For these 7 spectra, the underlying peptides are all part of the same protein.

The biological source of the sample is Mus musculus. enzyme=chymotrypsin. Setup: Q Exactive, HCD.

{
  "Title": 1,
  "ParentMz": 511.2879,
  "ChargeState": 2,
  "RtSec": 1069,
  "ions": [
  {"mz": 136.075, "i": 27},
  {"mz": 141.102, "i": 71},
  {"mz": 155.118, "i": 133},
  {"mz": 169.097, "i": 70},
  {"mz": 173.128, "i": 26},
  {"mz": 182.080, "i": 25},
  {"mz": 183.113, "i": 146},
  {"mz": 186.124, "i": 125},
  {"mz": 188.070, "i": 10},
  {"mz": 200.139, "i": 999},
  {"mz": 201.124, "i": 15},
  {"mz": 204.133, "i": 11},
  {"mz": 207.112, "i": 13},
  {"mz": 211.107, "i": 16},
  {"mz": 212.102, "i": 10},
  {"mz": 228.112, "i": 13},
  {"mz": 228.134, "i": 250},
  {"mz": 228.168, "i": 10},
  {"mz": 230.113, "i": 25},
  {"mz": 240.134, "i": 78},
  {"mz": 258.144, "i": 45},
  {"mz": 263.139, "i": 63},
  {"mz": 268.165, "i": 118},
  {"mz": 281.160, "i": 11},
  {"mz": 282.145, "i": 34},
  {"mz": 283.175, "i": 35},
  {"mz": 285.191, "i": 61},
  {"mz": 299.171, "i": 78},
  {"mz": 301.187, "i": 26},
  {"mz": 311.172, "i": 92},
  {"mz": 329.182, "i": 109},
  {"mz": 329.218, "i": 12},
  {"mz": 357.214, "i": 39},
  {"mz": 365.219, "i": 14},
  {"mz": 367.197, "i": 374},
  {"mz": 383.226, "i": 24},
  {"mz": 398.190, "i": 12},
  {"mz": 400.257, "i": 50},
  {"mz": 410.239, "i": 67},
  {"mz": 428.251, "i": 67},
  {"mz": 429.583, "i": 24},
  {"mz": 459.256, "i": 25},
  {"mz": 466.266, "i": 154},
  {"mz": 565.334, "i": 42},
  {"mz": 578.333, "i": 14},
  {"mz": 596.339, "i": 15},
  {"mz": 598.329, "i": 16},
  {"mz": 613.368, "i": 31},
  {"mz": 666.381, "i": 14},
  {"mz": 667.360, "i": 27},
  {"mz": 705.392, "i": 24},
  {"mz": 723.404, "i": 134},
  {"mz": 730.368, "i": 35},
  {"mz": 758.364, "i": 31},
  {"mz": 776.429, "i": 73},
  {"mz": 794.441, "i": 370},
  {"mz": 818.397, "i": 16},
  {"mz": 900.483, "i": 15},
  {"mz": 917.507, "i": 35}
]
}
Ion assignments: y1 = 182.080; y2 = 367.197; y3 = 466.266; y4 = 565.334; y5 = 666.381; y6 = 723.404; y7 = 794.441; b2 = 228.134; b3 = 299.171; y6-H2O = 705.392; y7-H2O = 776.429; b2-NH3 = 211.107; b3-H2O = 281.160; b3-NH3 = 282.145; a2 = 200.139; int(TV-CO) = 173.128; int(TV-H2O) = 183.113; int(TV) = 201.124; int(AGT-H2O) = 212.102; int(AGT) = 230.113; int(GTV-H2O) = 240.134; int(GTV) = 258.144; int(VK(+57.02)) = 285.191; int(AGTV) = 329.182; int(GTVV) = 357.214; immonium Y = 136.075
Peptide: NIAGTVVK(+57.02)Y
ID confidence: strong, 90%

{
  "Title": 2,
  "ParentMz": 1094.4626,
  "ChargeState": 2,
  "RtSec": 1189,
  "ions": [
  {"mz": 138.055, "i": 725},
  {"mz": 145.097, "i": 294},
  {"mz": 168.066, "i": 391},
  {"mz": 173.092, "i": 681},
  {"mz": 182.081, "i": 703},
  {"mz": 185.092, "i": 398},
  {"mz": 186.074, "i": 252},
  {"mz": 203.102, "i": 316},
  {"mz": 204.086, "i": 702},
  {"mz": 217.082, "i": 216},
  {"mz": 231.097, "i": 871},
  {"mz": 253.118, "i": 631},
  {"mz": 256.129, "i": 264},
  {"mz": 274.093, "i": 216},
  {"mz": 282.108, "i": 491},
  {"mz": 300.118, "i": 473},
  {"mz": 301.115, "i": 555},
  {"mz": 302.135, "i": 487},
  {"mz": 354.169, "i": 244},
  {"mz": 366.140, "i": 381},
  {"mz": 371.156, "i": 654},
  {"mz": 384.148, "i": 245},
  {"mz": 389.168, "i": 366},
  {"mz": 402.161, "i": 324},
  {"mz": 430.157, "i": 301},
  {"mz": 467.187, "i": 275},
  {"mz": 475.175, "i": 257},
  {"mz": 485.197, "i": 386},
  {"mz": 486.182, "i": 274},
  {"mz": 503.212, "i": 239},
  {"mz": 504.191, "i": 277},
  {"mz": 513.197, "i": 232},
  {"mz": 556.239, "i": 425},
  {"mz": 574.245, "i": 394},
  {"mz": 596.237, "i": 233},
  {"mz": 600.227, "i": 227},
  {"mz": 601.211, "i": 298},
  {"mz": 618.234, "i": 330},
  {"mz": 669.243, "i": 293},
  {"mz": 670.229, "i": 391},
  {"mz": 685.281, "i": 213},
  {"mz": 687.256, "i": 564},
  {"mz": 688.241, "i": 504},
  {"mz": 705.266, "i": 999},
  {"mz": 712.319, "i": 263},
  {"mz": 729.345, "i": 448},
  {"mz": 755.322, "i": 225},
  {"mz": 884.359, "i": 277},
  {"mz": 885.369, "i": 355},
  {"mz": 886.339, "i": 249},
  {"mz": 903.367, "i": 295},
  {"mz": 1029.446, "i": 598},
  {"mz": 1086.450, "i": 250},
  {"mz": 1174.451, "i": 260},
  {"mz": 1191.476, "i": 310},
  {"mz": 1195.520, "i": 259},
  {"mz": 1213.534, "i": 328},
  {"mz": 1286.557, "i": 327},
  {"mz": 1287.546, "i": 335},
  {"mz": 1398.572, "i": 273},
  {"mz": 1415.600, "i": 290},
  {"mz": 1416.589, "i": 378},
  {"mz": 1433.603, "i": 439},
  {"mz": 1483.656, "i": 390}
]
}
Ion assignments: y1 = 182.081; y2 = 253.118; y3 = 354.169; y8 = 755.322; y9 = 884.359; y15 = 1483.656; b2 = 231.097; b3 = 302.135; b4 = 389.168; b5 = 504.191; b6 = 618.234; b7 = 705.266; b9 = 903.367; b12 = 1191.476; b14 = 1433.603; b4-H2O = 371.156; b5-H2O = 486.182; b6-H2O = 600.227; b6-NH3 = 601.211; b7-H2O = 687.256; b7-NH3 = 688.241; b9-H2O = 885.369; b9-NH3 = 886.339; b12-NH3 = 1174.451; b13-H2O = 1286.557; b13-NH3 = 1287.546; b14-H2O = 1415.600; b14-NH3 = 1416.589; a2 = 203.102; int(TA-CO) = 145.097; int(TA) = 173.092; int(SP) = 185.092; int(DT) = 217.082; int(GGAD) = 301.115
Peptide: TEASDNSPTSNSLEGGADTTAY
ID confidence: very strong, 99%

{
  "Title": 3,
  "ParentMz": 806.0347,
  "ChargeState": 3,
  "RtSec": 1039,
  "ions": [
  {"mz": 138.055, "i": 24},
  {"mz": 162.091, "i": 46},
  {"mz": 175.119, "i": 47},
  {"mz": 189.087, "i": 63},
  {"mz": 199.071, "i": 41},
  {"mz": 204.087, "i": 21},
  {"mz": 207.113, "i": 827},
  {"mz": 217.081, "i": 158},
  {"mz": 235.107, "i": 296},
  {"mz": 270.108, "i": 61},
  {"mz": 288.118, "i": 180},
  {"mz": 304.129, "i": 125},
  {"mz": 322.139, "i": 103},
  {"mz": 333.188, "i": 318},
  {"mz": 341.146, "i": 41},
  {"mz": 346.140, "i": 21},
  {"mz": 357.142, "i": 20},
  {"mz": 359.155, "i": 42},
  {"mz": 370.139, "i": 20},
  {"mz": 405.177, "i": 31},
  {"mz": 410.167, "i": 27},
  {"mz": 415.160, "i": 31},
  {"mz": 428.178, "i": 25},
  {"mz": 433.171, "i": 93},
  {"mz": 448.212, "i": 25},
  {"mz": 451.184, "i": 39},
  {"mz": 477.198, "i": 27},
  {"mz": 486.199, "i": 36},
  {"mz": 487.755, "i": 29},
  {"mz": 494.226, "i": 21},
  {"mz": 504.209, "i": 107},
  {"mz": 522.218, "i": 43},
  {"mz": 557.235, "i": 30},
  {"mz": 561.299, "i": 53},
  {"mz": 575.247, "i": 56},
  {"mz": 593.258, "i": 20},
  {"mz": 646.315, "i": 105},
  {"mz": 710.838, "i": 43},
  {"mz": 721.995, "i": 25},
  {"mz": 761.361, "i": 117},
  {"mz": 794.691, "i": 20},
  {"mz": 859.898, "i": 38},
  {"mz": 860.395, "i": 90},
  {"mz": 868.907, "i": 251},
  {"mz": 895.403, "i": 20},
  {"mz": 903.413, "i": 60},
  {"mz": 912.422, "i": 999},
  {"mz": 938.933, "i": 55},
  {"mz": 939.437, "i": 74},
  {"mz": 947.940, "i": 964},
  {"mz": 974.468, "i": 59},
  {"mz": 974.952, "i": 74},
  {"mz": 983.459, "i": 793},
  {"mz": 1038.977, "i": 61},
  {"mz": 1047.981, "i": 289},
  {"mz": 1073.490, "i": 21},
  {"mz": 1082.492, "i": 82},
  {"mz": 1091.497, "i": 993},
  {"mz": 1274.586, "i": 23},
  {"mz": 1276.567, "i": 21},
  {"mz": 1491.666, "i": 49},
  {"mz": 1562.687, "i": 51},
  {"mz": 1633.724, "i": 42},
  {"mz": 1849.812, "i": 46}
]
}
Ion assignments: y1 = 175.119; y3 = 333.188; y4 = 448.212; y5 = 561.299; y8²⁺ = 487.755; y11²⁺ = 646.315; y12²⁺ = 710.838; y13²⁺ = 761.361; y15²⁺ = 868.907; y16²⁺ = 912.422; y17²⁺ = 947.940; y18²⁺ = 983.459; y19²⁺ = 1047.981; y20²⁺ = 1091.497; b2 = 235.107; b3 = 322.139; b4 = 451.184; b5 = 522.218; b6 = 593.258; y11-NH3 = 1274.586; y15-H2O²⁺ = 859.898; y15-NH3²⁺ = 860.395; y16-H2O²⁺ = 903.413; y17-H2O²⁺ = 938.933; y18-NH3²⁺ = 974.952; y19-H2O²⁺ = 1038.977; y20-H2O²⁺ = 1082.492; b3-H2O = 304.129; b4-H2O = 433.171; b5-H2O = 504.209; b6-H2O = 575.247; a2 = 207.113; a5 = 494.226; int(ST) = 189.087; int(SE-H2O) = 199.071; int(SE) = 217.081; int(SEA-H2O) = 270.108; int(SEA) = 288.118; int(SEAA) = 359.155; y17-H2O²⁺ isotope = 939.437
Peptide: SFSEAASQSTESTERQELDSAR
ID confidence: very strong, 99%

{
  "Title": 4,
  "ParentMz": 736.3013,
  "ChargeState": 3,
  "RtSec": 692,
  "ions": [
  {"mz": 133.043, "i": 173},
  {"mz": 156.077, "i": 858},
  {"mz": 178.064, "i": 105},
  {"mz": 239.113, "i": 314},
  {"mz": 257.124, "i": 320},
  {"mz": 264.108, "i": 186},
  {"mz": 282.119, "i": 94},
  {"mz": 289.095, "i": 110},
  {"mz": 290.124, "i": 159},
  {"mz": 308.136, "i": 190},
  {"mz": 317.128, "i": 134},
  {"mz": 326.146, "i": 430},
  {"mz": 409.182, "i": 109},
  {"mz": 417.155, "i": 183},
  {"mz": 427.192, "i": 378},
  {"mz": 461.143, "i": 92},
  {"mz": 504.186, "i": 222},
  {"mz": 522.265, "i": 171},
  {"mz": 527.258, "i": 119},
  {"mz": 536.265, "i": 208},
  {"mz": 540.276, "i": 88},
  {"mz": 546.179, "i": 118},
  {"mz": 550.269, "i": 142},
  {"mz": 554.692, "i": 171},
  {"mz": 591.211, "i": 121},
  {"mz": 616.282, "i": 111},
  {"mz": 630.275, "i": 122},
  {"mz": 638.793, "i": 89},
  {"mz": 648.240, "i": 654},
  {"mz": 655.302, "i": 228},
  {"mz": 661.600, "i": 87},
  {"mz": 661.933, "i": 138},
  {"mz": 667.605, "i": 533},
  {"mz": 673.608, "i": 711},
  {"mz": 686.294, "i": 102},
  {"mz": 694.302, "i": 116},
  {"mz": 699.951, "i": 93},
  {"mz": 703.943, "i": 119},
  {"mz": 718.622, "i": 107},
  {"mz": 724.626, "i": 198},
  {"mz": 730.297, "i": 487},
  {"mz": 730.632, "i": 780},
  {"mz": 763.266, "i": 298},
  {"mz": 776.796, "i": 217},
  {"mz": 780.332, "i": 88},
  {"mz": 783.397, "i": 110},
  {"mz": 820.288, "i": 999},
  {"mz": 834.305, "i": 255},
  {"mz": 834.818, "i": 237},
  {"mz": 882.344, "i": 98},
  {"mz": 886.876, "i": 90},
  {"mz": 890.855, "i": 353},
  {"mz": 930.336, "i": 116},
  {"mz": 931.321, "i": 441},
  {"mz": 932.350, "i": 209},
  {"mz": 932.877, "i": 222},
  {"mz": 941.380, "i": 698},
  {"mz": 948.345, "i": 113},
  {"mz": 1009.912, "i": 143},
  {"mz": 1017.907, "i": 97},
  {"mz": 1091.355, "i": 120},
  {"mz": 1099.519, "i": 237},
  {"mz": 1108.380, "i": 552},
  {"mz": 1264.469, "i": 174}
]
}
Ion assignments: y1 = 156.077; y2 = 257.124; y3 = 417.155; y4 = 504.186; y5 = 591.211; y6 = 648.240; y7 = 763.266; y8 = 820.288; y9 = 948.345; y10 = 1108.380; y10²⁺ = 554.692; y12 = 1264.469; y14²⁺ = 776.796; y15²⁺ = 834.305; y16²⁺ = 890.855; y17²⁺ = 941.380; y18²⁺ = 1009.912; y18³⁺ = 673.608; b3 = 326.146; b4 = 427.192; b5 = 540.276; b6 = 655.302; b7 = 783.397; b10 = 1099.519; b10²⁺ = 550.269; b11²⁺ = 630.275; b12²⁺ = 694.302; b14²⁺ = 780.332; y2-H2O = 239.113; y9-H2O = 930.336; y9-NH3 = 931.321; y10-NH3 = 1091.355; y10-NH3²⁺ = 546.179; y16-NH3²⁺ = 882.344; y17-NH3²⁺ = 932.877; b3-H2O = 308.136; b4-H2O = 409.182; b5-H2O = 522.265; b17-H2O²⁺ = 886.876; b19-NH3²⁺ = 1017.907; precursor-H2O³⁺ = 730.297; precursor-NH3³⁺ = 730.632; int(C(+57.02)Q) = 289.095; int(C(+57.02)GV) = 317.128; int(C(+57.02)QGD) = 461.143; immonium C(cam) = 133.043
Peptide: STHTLDKC(+57.02)GVC(+57.02)QGDGSSC(+57.02)TH
ID confidence: very strong, 99%

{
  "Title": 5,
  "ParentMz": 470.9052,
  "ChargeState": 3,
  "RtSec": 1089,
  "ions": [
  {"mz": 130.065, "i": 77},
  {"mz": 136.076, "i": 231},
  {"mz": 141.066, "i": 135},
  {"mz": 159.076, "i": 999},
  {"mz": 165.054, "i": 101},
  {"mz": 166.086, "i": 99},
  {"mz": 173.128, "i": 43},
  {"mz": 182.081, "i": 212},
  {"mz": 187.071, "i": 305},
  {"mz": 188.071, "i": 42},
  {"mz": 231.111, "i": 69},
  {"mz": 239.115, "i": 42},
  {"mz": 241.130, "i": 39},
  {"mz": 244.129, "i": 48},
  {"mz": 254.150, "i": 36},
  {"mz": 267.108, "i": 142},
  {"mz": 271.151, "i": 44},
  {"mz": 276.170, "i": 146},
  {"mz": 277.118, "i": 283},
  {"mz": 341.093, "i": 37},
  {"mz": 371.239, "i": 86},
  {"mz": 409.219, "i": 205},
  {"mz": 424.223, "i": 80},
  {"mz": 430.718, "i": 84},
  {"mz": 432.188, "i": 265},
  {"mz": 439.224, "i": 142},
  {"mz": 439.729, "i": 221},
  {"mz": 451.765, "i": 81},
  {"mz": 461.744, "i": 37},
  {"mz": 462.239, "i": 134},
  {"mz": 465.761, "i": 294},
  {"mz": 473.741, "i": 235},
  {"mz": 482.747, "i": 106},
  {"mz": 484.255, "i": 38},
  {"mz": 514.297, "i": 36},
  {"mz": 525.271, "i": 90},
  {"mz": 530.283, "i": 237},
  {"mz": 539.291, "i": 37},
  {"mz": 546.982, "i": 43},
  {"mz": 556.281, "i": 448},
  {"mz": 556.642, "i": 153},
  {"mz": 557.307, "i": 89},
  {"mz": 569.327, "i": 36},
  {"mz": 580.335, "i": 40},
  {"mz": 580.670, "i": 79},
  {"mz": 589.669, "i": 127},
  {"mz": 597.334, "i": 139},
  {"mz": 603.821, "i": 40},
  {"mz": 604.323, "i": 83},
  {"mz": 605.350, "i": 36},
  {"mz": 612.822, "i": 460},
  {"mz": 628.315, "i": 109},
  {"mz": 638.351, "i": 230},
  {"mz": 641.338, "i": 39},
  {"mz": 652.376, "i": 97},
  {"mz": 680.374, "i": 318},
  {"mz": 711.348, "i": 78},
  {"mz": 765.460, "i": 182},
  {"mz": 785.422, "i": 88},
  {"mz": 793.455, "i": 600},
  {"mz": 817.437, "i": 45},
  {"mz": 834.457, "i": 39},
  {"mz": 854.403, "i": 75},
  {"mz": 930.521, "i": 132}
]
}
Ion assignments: y1 = 166.086; y3 = 432.188; y5 = 628.315; y7 = 854.403; y9²⁺ = 556.281; y10²⁺ = 612.822; b2 = 187.071; b5 = 557.307; y2-H2O = 277.118; y10-H2O²⁺ = 603.821; b5-H2O = 539.291; a2 = 159.076; int(LTR) = 371.239; int(TRPE) = 484.255
Peptide: DALTRPEPVHEF
ID confidence: very strong, 99%

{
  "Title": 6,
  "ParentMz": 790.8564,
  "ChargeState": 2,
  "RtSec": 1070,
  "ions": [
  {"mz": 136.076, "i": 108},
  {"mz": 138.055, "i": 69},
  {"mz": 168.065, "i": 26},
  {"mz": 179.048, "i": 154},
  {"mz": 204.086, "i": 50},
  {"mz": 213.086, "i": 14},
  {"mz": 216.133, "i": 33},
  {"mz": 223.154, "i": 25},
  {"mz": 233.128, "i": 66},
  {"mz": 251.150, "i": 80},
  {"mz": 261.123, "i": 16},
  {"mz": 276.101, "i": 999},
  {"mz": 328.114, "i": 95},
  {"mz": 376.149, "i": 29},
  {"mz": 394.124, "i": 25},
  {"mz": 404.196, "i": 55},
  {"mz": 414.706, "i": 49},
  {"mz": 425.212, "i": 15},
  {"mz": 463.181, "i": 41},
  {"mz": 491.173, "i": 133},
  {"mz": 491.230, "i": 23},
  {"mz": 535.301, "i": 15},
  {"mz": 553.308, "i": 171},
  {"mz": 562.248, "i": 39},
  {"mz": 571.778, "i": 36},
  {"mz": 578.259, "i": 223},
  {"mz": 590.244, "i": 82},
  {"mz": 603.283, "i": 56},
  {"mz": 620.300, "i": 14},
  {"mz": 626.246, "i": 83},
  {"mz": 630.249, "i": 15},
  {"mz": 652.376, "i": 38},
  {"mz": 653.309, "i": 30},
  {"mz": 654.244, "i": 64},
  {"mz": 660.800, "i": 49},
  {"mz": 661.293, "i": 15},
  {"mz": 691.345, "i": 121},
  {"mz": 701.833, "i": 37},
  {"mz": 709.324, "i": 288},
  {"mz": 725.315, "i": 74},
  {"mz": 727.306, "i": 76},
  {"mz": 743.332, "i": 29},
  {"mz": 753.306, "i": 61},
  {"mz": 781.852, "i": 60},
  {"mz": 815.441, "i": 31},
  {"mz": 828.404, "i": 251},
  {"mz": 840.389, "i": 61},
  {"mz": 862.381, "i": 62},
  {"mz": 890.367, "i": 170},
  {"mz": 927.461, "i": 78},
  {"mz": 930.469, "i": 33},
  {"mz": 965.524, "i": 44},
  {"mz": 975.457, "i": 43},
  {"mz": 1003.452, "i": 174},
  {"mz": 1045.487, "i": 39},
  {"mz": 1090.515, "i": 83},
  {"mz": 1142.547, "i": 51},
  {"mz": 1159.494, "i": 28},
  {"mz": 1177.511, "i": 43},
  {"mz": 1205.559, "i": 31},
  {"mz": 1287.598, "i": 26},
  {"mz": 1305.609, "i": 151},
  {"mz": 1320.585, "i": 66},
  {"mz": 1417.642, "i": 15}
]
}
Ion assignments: y1 = 179.048; y2 = 276.101; y3 = 404.196; y4 = 491.230; y5 = 578.259; y6 = 691.345; y7 = 828.404; y7²⁺ = 414.706; y8 = 927.461; y10 = 1205.559; y10²⁺ = 603.283; y11 = 1320.585; y11²⁺ = 660.800; y12 = 1417.642; y12²⁺ = 709.324; b2 = 261.123; b3 = 376.149; b4 = 491.173; b5 = 654.244; b6 = 753.306; b7 = 890.367; b8 = 1003.452; b10 = 1177.511; b11 = 1305.609; b11²⁺ = 653.309; b12²⁺ = 701.833; b10-H2O = 1159.494; b11-H2O = 1287.598; a2 = 233.128; a4 = 463.181; a5 = 626.246; a6 = 725.315; a8 = 975.457; precursor-H2O²⁺ = 781.852; int(PD) = 213.086; int(SK) = 216.133; int(HI-CO) = 223.154; int(HI) = 251.150; int(PDD) = 328.114; int(DDY) = 394.124; int(HISS) = 425.212; int(PDDYV) = 590.244; int(PDDYVH) = 727.306; immonium Y = 136.076
Peptide: YPDDYVHISSKPC(+57.02)
ID confidence: very strong, 99%

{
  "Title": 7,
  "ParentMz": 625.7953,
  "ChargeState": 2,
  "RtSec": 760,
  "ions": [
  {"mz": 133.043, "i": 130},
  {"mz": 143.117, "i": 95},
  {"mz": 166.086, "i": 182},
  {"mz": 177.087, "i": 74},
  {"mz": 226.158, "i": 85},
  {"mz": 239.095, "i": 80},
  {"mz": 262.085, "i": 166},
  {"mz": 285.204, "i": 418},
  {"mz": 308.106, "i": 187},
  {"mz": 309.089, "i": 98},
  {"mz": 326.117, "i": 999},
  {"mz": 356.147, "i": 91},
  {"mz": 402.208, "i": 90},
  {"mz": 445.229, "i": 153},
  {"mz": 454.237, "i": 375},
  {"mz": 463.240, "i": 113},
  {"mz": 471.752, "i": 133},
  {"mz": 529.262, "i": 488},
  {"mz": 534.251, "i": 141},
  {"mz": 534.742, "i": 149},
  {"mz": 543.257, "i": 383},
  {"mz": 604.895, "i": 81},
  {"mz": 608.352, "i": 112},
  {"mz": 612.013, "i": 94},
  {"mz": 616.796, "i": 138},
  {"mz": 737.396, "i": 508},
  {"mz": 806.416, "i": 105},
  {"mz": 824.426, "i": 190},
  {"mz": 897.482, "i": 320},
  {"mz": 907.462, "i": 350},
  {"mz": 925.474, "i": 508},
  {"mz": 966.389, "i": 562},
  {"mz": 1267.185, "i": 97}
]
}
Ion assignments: y1 = 166.086; y2 = 326.117; y8 = 966.389; b2 = 285.204; b5 = 608.352; b6 = 737.396; b7 = 824.426; b8 = 925.474; b8²⁺ = 463.240; b9²⁺ = 543.257; y2-H2O = 308.106; b7-H2O = 806.416; b8-H2O = 907.462; b8-H2O²⁺ = 454.237; b9-H2O²⁺ = 534.251; b9-NH3²⁺ = 534.742; a8 = 897.482; precursor-H2O²⁺ = 616.796; int(TC(+57.02)) = 262.085; int(PEE) = 356.147; immonium C(cam) = 133.043
Peptide: RKPPEESTC(+57.02)F
ID confidence: very strong, 99%

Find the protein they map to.
ADAMTS-like protein 2 (Adamtsl2, Q7TSK7).

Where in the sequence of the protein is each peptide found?
TEASDNSPTSNSLEGGADTTAY (27-48), YPDDYVHISSKPC (136-148), STHTLDKCGVCQGDGSSCTH (196-215), NIAGTVVKY (278-286), SFSEAASQSTESTERQELDSAR (345-366), DALTRPEPVHEF (611-622), RKPPEESTCF (847-856).

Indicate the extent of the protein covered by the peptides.
Coverage = 108/957 residues = 11%.